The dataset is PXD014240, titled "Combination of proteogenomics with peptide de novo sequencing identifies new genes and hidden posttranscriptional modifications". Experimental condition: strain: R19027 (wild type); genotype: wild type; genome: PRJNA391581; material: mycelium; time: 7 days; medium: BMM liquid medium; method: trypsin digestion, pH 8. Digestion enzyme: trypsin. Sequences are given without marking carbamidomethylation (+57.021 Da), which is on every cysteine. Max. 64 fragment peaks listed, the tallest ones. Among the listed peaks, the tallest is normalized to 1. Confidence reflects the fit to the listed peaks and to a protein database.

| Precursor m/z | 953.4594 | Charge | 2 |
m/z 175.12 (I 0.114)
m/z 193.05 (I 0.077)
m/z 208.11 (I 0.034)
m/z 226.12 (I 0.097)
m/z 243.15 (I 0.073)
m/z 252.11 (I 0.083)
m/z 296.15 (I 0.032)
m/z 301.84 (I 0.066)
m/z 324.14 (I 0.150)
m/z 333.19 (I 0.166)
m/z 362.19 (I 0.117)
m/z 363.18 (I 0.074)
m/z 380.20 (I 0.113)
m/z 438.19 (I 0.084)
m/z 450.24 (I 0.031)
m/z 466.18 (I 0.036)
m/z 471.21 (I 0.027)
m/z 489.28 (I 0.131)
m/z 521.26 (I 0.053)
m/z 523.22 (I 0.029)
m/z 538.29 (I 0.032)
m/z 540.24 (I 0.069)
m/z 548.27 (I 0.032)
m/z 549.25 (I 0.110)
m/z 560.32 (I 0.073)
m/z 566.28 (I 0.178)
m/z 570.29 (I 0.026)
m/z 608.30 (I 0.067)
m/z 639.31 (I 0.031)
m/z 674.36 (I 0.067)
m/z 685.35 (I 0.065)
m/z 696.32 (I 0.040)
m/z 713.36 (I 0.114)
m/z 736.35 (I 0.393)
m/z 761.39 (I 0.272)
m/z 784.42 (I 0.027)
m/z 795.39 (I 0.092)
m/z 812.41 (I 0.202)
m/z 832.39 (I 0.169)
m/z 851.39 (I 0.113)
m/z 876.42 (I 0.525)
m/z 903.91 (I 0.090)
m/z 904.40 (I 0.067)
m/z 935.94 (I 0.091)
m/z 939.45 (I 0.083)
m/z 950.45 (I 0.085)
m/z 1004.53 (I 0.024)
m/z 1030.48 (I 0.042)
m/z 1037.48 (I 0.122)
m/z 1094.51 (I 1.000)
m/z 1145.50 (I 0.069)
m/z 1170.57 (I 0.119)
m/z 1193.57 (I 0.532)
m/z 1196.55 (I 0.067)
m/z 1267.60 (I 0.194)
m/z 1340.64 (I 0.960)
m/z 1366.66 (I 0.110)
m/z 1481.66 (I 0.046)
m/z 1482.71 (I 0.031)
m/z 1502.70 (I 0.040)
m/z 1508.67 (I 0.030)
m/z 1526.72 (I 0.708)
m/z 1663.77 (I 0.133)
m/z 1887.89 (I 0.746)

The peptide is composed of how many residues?
It contains 17 residues.

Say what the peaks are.
175.12	y1
450.24	y4
608.30	y6
736.35	y7
851.39	y8
950.45	y9
1037.48	y10
1094.51	y11
1193.57	y12
1340.64	y13
1526.72	y14
1663.77	y15
832.39	y15++
243.15	b2
380.20	b3
566.28	b4
713.36	b5
812.41	b6
1170.57	b10
226.12	b2-NH3
362.19	b3-H2O
363.18	b3-NH3
548.27	b4-H2O
549.25	b4-NH3
696.32	b5-NH3
795.39	b6-NH3
939.45	b8-NH3
538.29	a4
685.35	a5
784.42	a6
252.11	internal-NH
296.15	internal-HW-CO
324.14	internal-HW
438.19	internal-NHW
471.21	internal-HWF

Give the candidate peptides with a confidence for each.
KNHWFVGSVDQGTTSSR [very likely, 90%]

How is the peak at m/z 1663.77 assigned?
The ion observed at m/z 1663.77 is y15. It represents the last 15 residues (HWFVGSVDQGTTSSR), charge 1+.

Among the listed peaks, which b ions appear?
b2, b3, b4, b5, b6 and b10.